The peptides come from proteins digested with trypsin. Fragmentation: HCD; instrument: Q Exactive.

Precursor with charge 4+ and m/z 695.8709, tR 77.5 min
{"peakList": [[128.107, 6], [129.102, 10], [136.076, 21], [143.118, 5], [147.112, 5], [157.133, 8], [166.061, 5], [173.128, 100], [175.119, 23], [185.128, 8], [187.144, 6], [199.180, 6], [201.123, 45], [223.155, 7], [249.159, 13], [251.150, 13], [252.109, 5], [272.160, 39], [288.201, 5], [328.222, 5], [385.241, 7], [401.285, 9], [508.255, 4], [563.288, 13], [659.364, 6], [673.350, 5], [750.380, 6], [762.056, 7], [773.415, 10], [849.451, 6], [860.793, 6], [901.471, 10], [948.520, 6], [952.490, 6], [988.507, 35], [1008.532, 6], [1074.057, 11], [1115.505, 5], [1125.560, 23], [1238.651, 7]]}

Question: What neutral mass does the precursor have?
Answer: 2779.454 Da [(m/z − 1.00728) × 4].

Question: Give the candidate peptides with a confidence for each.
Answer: SLALLHNQGSGHTLIIHSQNEEIIR - highly likely

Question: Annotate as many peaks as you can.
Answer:
ion	m/z
a2	173.128
b2	201.123
b3	272.160
y8	988.507
y1	175.119
y9	1125.560
int LH	251.150
y9(2+)	563.288
y6	773.415
y7	901.471
y3	401.285
int LA-28	157.133
int LA	185.128
b4	385.241
y10	1238.651
int LH-28	223.155
y23(3+)	860.793
y17(2+)	952.490
y5	659.364
y2	288.201
int HN	252.109
int TLI	328.222

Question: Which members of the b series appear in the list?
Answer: b2, b3 and b4.

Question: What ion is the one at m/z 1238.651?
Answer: m/z 1238.651, ion y10, the last 10 residues (IHSQNEEIIR), charge 1+.

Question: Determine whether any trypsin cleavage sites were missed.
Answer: Zero.

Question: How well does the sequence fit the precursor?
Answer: Error in ppm: -6.6 (calculated m/z 695.8755).